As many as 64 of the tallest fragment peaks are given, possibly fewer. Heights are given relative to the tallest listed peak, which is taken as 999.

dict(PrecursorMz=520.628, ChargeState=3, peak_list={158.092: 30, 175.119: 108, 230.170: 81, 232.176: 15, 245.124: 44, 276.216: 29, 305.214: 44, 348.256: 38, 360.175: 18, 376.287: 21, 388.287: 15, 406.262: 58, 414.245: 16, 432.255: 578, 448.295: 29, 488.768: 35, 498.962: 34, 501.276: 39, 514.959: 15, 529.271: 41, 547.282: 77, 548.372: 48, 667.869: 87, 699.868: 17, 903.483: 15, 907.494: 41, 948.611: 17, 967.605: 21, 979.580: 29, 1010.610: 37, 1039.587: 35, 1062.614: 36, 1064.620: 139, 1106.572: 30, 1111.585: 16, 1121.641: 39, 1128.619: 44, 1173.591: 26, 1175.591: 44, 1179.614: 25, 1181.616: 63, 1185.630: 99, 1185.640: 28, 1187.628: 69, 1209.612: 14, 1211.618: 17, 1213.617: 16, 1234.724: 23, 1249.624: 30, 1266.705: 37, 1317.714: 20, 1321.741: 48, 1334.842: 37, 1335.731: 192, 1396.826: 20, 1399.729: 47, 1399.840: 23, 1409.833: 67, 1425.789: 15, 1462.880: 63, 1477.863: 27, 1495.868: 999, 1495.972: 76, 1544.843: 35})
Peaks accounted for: 175.119: y1, 432.255: y4, 547.282: y5, 979.580: y6, 1128.619: b4, 1185.640: b5, 158.092: y1-NH3, 245.124: y2-NH3, 414.245: y4-H2O, 529.271: y5-H2O, 1062.614: y7-CH4SO, 1064.620: b4-CH4SO, 1111.585: b4-NH3, 1121.641: b5-CH4SO, 1234.724: b6-CH4SO, 406.262: a1, 305.214: tag ion
Candidate peptides:
* [TMTpro]-EM[Oxidation]K[TMTpro]N[Deamidated]GLSR: 99%
PTMs: a TMTpro tag on the N-terminus, oxidation on M2, a TMTpro tag on K3 and deamidation on N4
Intensity explained: 32%

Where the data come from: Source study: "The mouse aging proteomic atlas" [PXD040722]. Source organism: Mus musculus. Sample conditions: strain: C57BL/6J; genotype: wild type; mixed in run: ages 6, 15, 24 and 30 months. The proteins had been digested by trypsin. Instrument = Orbitrap Fusion Lumos.